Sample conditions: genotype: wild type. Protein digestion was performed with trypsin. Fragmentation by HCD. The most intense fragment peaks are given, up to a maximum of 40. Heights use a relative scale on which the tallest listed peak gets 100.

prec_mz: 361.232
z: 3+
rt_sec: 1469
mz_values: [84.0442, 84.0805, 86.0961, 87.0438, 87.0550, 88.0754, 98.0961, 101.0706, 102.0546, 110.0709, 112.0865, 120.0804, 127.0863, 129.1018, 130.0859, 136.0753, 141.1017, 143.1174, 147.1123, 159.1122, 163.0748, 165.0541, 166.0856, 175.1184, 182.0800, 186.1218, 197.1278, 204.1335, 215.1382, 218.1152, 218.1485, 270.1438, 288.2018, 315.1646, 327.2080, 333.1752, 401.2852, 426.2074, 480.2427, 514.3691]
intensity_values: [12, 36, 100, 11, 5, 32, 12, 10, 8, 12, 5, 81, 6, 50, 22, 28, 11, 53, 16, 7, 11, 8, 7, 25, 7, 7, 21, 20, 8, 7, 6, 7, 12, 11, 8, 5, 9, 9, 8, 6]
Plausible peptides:
1. HFLIGILLR 10%
2. RKPE[Carbamidomethyl]LILR 10%
3. [Carbamidomethyl]-RKPELILR 10%
4. [Carbamidomethyl]-RKPEIILR 10%
5. none of these 60%
Neutral mass: 1080.674 Da
Fragment ions, assuming the first: 86.0961 imm. L/I; 110.0709 imm. H; 112.0865 imm. R-17; 120.0804 imm. F; 175.1184 y1; 288.2018 y2; 401.2852 y3; 514.3691 y4